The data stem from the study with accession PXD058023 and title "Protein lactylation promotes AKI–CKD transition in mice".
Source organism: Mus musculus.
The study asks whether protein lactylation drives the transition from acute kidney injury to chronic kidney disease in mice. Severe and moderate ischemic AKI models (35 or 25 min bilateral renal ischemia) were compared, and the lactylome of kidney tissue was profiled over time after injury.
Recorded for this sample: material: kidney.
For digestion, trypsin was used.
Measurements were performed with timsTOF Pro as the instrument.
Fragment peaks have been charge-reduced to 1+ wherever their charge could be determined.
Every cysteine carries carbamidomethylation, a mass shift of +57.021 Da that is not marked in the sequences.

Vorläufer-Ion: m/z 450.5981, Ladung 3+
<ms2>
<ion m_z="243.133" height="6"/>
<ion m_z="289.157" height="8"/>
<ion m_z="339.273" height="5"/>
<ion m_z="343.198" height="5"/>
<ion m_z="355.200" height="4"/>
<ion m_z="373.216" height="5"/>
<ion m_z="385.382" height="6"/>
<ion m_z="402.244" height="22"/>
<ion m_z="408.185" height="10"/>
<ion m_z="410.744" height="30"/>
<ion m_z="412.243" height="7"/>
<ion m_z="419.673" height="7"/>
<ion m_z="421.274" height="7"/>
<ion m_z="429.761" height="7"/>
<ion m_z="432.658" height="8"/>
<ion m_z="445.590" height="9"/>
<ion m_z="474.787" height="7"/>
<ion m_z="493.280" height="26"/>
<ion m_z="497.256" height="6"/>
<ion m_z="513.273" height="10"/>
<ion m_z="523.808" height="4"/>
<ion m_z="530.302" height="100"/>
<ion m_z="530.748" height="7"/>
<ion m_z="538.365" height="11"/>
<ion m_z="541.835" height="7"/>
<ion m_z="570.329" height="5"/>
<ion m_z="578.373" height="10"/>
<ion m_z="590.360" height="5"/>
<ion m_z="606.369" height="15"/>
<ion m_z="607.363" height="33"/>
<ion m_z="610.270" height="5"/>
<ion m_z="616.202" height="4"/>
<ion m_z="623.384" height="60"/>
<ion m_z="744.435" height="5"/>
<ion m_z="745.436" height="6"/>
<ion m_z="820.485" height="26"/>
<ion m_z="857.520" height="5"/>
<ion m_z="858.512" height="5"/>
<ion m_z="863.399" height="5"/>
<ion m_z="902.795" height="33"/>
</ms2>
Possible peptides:
1) IHLEIK[hydroxyisobutyryl]QLNR - fairly high, 90%
Modified residues: hydroxyisobutyrylation on K6; Monoisotopic mass: 1348.7827 Da; Bonds covered: 5 of 9; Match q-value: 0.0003; From protein: Protein ERGIC-53 (Lman1, Q9D0F3)
Marked peaks: y4 at 530.302, b6++ at 410.744, b6 at 820.485, b4 at 493.280, y3 at 402.244, b5 at 606.369, y4-NH3 at 513.273, y2 at 289.157, b7++ at 474.787, internal LE at 243.133, internal K[hydroxyisobutyryl]Q at 343.198, y6 at 857.520, y5 at 744.435